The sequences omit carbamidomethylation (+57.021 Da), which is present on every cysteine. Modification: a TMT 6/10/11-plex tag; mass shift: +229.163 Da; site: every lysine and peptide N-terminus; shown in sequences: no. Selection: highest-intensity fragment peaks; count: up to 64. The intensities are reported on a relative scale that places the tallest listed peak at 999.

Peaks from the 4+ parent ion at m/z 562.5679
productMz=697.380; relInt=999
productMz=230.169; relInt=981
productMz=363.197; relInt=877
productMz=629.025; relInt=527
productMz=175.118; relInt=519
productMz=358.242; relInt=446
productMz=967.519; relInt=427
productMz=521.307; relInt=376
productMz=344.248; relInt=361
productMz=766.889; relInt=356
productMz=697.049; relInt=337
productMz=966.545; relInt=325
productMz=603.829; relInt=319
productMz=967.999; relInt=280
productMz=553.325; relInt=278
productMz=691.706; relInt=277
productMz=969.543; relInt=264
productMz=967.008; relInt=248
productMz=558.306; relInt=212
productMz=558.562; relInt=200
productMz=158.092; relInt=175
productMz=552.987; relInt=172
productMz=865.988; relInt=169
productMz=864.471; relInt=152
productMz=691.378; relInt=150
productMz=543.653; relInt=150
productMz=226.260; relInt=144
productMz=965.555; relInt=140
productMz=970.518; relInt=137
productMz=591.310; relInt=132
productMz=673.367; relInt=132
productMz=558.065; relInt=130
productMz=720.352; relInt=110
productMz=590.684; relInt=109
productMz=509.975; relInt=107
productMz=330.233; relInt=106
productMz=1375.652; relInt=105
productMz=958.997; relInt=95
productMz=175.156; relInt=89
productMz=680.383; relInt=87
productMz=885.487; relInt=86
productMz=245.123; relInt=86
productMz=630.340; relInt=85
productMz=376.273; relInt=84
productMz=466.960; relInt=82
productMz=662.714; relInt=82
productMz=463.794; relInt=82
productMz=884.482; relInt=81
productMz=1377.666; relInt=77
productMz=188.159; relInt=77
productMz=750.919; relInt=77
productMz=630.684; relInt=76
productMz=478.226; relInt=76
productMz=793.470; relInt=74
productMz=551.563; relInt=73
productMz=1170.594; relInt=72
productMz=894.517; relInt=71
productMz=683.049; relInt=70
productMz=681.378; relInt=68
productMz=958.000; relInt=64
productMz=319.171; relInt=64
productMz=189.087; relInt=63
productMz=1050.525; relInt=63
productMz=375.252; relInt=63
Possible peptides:
#1 QKPNDKEEIDTSR - very high, 99%
Modifications: only the fixed ones
Chemical formula: C87[13C]12H166N23[15N]3O32
Precursor error: -2.2 ppm
Explained intensity: 51%
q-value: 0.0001
Protein's organism: Homo sapiens
Order not fixed by the main ion series: P3-N4
Peak annotations:
175.118  y1
363.197  y3
478.226  y4
591.310  y5
720.352  y6
603.829  y8^2+
766.889  y11^2+
630.684  y12^3+
358.242  b2^2+
463.794  b4^2+
521.307  b5^2+
466.960  b6^3+
509.975  b7^3+
552.987  b8^3+
590.684  b9^3+
629.025  b10^3+
662.714  b11^3+
158.092  y1-NH3
245.123  y2-NH3
330.233  a1
558.065  p-H2O^4+
558.306  p-NH3^4+
189.087  int(TS)
230.169  tag ion
553.325  b8^3+ iso1
558.562  p-NH3^4+ iso1

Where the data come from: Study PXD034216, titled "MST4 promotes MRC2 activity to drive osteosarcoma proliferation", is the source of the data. The sample is from Homo sapiens. Sample conditions: strain: SaOS-2; material: osteosarcoma cells; tmt mix: MST4 overexpression and empty vector control, three replicates each. Protease for the digest: trypsin. Note that the data were acquired on Orbitrap Fusion with HCD fragmentation.